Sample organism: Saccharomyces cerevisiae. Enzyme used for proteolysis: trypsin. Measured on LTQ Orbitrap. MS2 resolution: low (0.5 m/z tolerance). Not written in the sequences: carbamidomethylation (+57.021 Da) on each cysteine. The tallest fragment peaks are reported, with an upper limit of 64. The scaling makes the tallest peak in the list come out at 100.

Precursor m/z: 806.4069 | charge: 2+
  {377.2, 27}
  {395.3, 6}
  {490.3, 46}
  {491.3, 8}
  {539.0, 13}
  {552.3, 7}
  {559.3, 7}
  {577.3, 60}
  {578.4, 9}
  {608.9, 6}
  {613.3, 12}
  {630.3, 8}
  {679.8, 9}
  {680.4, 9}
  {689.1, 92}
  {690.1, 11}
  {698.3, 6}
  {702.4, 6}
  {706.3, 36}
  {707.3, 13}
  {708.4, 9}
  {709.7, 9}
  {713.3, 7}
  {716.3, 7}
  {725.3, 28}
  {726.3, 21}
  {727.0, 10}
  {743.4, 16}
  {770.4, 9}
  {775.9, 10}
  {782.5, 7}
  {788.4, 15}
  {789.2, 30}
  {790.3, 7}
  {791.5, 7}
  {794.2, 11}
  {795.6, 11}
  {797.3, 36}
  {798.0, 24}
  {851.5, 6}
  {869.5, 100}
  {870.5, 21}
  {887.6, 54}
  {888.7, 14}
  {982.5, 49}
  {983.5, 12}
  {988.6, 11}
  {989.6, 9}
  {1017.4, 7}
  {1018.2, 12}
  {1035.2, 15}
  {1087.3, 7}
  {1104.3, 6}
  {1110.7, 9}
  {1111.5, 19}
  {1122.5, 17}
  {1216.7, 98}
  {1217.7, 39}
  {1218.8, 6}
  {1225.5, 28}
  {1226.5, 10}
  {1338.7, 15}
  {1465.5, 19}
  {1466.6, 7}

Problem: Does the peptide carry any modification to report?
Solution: Modifications to report: none.

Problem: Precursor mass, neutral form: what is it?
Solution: In daltons, 1610.799, from (m/z − 1.00728) × 2.

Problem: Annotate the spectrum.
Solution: y4 = 490.3; y5 = 577.3; y6 = 706.3; y7 = 869.5; y8 = 982.5; y9 = 1111.5; y10 = 1225.5; y11 = 1338.7; y12 2+ = 713.3; b5 = 630.3; b6 = 743.4; b9 = 1122.5; y5-H2O = 559.3; y7-H2O = 851.5; b6-H2O = 725.3; b8-H2O = 1017.4; b9-H2O = 1104.3; y10 2+ or b5-NH3 = 613.3; precursor-H2O 2+ = 797.3; y4 iso1 = 491.3; y5 iso1 = 578.4; y6 iso1 = 707.3; y7 iso1 = 870.5; y8 iso1 = 983.5; y10 iso1 = 1226.5

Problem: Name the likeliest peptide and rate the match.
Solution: WSINEIYESPFVK (99%)

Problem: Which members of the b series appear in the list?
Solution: b5, b6 and b9.

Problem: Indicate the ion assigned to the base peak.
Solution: m/z: 869.5 | Ion: y7 | Description: the last 7 residues (YESPFVK), charge 1+